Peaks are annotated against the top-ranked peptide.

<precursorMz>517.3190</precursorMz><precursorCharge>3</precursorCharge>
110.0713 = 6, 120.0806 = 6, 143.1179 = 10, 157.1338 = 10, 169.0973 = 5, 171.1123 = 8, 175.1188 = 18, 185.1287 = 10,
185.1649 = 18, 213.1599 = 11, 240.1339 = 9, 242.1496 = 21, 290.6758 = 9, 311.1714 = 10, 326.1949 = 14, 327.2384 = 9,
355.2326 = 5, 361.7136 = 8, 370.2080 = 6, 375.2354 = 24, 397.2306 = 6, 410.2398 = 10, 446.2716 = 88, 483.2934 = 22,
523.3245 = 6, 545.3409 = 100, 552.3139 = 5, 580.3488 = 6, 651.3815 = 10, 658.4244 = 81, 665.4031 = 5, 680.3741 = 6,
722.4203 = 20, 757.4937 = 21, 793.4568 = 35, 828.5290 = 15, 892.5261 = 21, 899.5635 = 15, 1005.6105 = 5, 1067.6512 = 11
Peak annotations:
175.1188 y1
375.2354 y3
446.2716 y4
545.3409 y5
658.4244 y6
757.4937 y7
828.5290 y8
899.5635 y9
1067.6512 y11
185.1287 b2
242.1496 b3
355.2326 b4
483.2934 b5
580.3488 b6
651.3815 b7
722.4203 b8
793.4568 b9
892.5261 b10
1005.6105 b11
157.1338 a2
327.2384 a4
143.1179 GL-CO internal
169.0973 PA internal
171.1123 GL internal
185.1649 VL-CO internal
213.1599 VL internal
240.1339 PAA internal
311.1714 PAAA internal
370.2080 AGLQ internal
410.2398 LQPA internal
523.3245 PAAAVL internal
Top hit: LAGLQPAAAVLVATVR
Reliability: almost certain
Mass error: +0.0 ppm
Share of listed intensity explained: 91%
Neutral mass: 1548.935 Da
Residues the ladder does not order: L1-A2, T14-V15

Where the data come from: Material from Paracoccus denitrificans SD1 was analysed. The protease used was trypsin. Instrument: Orbitrap Exploris 480 (fragmentation by HCD).